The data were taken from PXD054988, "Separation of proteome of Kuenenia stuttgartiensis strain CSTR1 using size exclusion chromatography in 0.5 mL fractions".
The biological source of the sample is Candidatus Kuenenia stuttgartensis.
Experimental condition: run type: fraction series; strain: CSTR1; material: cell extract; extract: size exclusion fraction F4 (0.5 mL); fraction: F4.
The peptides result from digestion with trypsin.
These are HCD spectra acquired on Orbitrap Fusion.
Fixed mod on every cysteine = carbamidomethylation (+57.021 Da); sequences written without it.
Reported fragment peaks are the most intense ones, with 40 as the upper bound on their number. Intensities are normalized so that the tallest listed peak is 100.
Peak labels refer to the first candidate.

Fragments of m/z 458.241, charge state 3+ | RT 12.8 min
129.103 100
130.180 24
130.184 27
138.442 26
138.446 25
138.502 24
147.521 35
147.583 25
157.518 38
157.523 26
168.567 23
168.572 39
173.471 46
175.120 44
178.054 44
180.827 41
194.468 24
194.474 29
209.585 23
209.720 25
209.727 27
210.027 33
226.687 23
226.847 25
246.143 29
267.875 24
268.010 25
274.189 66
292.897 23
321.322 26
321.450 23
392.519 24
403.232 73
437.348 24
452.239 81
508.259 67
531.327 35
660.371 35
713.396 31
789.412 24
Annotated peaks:
175.120 y1
274.189 y2
403.232 y3
531.327 y4
660.371 y5
789.412 y6
508.259 y8²⁺
452.239 prec-H2O³⁺
Shortlist: {"QTKPEEEKEVR": 0.99}
Modified residues: none
Formula: C57H97N17O22
Calculated mass: 1371.6994 Da
Explained intensity: 30%
Protein: Probable cytosol aminopeptidase (pepA, Q1Q646)
Position in protein: 146-156